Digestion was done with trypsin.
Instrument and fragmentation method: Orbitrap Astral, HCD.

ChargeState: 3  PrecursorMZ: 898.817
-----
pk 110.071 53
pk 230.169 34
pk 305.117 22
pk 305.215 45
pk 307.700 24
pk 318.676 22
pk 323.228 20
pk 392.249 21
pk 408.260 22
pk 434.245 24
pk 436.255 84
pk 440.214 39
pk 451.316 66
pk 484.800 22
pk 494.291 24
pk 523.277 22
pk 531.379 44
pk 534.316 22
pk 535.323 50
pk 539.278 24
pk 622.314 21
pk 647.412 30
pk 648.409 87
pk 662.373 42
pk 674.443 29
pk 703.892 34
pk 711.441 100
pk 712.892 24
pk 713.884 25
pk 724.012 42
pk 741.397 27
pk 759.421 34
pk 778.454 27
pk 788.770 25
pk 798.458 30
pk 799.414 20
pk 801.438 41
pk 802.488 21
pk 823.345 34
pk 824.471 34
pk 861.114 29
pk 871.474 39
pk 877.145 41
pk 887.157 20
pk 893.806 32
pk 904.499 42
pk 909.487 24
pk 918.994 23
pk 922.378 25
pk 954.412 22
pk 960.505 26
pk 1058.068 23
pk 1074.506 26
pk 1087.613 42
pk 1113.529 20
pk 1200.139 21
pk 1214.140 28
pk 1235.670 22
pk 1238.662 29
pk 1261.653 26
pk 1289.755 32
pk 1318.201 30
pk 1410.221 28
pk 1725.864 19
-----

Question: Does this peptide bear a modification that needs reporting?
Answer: Yep: a TMTpro tag on the N-terminus, oxidation on M15 and a TMTpro tag on K18.

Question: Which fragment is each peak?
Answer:
  451.316 y1
  307.700 y2^2
  711.441 y3
  436.255 b1
  535.323 b2
  648.409 b3
  802.488 b5
  1087.613 b8
  662.373 b10^2
  712.892 b11^2
  918.994 b14^2
  909.487 y12-H2O^2
  703.892 b11-H2O^2
  408.260 a1
  440.214 int. PGGID
  539.278 int. PGGIDV
  110.071 imm H
  305.215 intact tag

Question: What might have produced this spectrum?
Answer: (+304.21)-MVIPGGIDVHTHFQM(+15.99)PYK(+304.21), very high

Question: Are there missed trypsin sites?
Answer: No missed sites.

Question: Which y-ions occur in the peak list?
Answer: y1, y2 and y3.